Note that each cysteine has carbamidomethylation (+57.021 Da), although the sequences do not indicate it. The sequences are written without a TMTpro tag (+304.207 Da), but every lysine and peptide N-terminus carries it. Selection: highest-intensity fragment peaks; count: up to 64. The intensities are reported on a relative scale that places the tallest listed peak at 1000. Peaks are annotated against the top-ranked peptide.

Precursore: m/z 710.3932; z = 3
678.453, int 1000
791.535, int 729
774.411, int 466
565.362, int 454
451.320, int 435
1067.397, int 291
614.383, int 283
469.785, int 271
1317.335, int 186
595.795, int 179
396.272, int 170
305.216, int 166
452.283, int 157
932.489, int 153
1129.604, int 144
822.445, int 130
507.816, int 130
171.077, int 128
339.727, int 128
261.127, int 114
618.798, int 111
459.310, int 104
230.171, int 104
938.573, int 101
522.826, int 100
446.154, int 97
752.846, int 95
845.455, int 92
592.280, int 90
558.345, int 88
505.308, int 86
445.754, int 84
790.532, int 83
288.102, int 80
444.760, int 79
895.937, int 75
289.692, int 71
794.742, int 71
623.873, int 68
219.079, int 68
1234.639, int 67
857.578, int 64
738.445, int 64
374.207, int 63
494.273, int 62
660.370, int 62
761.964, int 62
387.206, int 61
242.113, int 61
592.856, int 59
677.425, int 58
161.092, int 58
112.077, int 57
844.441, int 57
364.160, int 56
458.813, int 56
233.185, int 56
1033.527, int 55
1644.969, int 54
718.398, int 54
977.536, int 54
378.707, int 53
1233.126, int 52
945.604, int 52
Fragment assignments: int M[+15.9949]A = 219.079, int LM[+15.9949] = 261.127, tag ion = 305.216, y_1 = 451.320, b_1 = 452.283, b_2 = 565.362, y_2 = 614.383, b_3 = 678.453, y_3 = 774.411, b_4 = 791.535, y_4 = 845.455, y_5 = 932.489, b_5 = 938.573, b_6-CH4SO = 945.604, y_6 = 1033.527
Putative peptide: FLLLM[+15.9949]ASTSACYK (confidence 0.99)
Mods: oxidation on M5 | Calculated mass: 2128.1558 Da | Share of listed intensity explained: 49% | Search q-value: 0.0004 | Protein match: Protein-arginine deiminase type-2 (PADI2, Q9Y2J8) | Taxon: Homo sapiens | Residues whose order the peaks leave open: A6-S7

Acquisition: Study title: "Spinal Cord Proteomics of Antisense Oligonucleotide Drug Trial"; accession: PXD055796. The sample originates from Homo sapiens. Conditions of this sample: run type: fraction series; material: spinal cord tissue; extract: high-pH reversed-phase peptide fraction; fraction: 54. The digestion used trypsin. Spectra were recorded on Orbitrap Astral using HCD fragmentation.